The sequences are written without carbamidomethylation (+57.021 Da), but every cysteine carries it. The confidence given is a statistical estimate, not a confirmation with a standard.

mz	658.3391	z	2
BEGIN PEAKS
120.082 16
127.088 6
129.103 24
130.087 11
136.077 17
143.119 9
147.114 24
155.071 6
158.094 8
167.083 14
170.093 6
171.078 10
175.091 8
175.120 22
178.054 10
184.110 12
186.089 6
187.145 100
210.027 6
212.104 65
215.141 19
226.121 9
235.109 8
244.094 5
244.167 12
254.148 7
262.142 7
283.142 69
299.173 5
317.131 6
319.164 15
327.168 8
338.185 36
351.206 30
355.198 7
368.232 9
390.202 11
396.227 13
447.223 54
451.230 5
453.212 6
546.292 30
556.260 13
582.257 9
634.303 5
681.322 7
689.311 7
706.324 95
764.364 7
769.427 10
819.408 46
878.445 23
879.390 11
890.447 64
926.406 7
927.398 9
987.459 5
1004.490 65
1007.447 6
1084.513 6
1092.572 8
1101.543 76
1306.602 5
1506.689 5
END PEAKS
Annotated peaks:
187.145,a2
706.324,y7
1101.543,y11
283.142,PNA internal
1004.490,y10
212.104,PN internal
890.447,y9
447.223,y5
819.408,y8
546.292,y6
129.103,y1-H2O
147.114,y1
215.141,b2
319.164,y3
396.227,LPNA internal
556.260,PNAIC internal
184.110,PN-CO internal
130.087,y1-NH3
390.202,y4
158.094,NA-CO internal
262.142,y2
186.089,NA internal
317.131,CVG internal
1084.513,y11-NH3
244.094,AGD internal
987.459,y10-NH3
299.173,NAI internal
Peptide matches:
1. TLPNAICVGAGDK - near certain, 99%
Precursor error: +2.6 ppm | Cleavages seen: 11 of 12 | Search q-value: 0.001 | From protein: Dedicator of cytokinesis protein 2 (DOCK2, Q92608) | Protein positions: 459-471 | Organism: Homo sapiens | Neutral mass: 1314.664 Da

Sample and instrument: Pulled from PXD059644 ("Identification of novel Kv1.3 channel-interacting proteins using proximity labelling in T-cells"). The sample comes from Homo sapiens. Proximity-labelling proteomics to find proteins interacting with the Kv1.3 potassium channel in Jurkat T cells. TurboID was fused to the N or C terminus of Kv1.3, or to a C-terminal fusion lacking the PDZ-binding motif, and stably expressed. Biotinylated proteins (streptavidin pull-down) and whole-cell proteomes were compared with untransduced control cells (n=3 per group). Experimental condition: strain: Jurkat clone E6-1; material: cells; medium: RPMI-1640 with 10% FBS. Peptides were produced with trypsin as the protease. The instrument used was Q Exactive. Where isotope peaks gave a fragment's charge, it was converted to its singly charged m/z.